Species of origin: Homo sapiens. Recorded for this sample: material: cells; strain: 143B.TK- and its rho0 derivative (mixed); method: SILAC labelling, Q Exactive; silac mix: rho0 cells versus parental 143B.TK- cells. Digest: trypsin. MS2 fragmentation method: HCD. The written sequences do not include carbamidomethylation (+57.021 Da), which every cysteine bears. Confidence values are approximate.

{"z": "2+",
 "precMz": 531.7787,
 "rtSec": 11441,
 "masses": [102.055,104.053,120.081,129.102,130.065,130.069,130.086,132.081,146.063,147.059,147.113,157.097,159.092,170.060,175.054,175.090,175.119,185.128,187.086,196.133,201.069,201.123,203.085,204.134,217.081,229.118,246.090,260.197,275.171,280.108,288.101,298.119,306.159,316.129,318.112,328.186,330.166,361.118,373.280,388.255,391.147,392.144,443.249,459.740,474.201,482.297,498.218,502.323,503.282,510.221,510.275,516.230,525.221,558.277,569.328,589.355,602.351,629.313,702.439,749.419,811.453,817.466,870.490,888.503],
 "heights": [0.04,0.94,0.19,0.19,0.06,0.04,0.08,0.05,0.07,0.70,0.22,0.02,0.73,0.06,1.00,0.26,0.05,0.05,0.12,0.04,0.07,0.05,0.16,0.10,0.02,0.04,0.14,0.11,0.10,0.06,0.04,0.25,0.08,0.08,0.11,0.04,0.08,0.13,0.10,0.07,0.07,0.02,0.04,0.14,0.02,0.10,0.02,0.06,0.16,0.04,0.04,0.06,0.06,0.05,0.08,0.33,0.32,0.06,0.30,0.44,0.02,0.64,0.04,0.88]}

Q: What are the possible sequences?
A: (carb)-MADLSELLK, 99%

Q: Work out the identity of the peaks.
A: Imm-E (102.055) | Imm-M (104.053) | y1-H2O (129.102) | y1-NH3 (130.086) | a1 (147.059) | y1 (147.113) | b1 (175.054) | int. LS (201.123) | int. SE (217.081) | int. DL (229.118) | b2 (246.090) | y2 (260.197) | int. LSE (330.166) | b3 (361.118) | y3 (373.280) | int. LSEL (443.249) | b4 (474.201) | y4 (502.323) | y5 (589.355) | y6 (702.439) | y7 (817.466) | y8-H2O (870.490) | y8 (888.503)

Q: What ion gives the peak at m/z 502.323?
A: m/z: 502.323 | Ion: y4 | Description: the last 4 residues (ELLK), charge 1+